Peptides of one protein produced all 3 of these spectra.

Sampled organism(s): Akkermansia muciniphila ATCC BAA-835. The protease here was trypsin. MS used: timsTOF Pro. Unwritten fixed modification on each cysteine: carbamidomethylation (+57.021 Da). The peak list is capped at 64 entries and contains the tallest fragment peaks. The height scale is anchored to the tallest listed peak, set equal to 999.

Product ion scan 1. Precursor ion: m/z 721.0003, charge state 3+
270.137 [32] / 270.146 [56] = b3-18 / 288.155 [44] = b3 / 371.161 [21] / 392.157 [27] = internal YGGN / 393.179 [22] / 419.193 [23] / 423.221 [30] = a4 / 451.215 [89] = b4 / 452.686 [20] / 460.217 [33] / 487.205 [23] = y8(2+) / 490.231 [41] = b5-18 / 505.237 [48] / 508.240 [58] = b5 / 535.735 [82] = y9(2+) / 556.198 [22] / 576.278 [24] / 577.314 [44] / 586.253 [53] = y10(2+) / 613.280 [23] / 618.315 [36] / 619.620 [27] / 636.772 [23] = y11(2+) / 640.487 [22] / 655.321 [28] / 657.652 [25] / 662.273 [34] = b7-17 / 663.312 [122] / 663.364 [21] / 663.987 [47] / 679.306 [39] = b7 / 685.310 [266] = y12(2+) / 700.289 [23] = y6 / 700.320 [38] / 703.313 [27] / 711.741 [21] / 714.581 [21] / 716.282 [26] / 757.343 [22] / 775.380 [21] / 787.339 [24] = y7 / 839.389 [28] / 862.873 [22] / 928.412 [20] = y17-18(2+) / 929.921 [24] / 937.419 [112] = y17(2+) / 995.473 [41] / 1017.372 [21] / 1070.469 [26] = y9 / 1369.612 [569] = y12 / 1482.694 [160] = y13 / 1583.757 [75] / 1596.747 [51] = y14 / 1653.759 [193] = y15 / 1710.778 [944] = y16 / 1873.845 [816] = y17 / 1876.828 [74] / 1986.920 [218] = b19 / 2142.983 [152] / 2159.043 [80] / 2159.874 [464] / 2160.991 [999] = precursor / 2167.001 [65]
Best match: SSIYGGNLPTTPWSHDSEGR, very strong, 99%

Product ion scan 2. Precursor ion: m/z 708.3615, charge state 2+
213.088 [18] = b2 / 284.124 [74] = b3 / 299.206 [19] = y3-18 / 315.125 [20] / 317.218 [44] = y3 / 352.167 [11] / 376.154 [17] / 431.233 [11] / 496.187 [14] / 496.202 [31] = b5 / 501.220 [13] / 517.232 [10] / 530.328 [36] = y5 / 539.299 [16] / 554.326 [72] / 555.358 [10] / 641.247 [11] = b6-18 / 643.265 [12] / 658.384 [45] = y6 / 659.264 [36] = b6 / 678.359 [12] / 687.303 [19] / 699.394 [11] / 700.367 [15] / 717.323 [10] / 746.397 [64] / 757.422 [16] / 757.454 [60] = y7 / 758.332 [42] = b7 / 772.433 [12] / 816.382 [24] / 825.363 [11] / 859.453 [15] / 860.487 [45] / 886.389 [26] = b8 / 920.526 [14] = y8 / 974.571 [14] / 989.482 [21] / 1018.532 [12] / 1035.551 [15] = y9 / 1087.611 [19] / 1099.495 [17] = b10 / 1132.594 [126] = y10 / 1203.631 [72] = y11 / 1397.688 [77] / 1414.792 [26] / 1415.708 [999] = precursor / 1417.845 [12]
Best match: PDAPDYVQNVLGK, very strong, 99%

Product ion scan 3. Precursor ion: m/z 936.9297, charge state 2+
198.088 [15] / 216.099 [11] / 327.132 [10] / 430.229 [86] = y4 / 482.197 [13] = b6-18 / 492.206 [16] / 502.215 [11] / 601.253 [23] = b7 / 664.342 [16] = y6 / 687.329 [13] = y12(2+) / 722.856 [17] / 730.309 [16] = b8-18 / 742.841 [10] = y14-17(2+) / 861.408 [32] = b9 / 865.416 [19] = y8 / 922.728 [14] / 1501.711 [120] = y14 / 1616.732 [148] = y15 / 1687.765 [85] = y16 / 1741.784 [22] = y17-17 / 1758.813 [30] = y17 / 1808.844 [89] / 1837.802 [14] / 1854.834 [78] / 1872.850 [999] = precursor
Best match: NAAN[+0.9840]GATFLM[+15.9949]NSPHPADK, very strong, 99%

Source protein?
Pyruvate flavodoxin/ferredoxin oxidoreductase domain protein (Amuc_0799, B2UQ98).

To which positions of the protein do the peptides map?
NAANGATFLMNSPHPADK (516-533), PDAPDYVQNVLGK (646-658), SSIYGGNLPTTPWSHDSEGR (861-880).

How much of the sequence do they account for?
The protein has 1192 residues and they cover 51 of them (4%).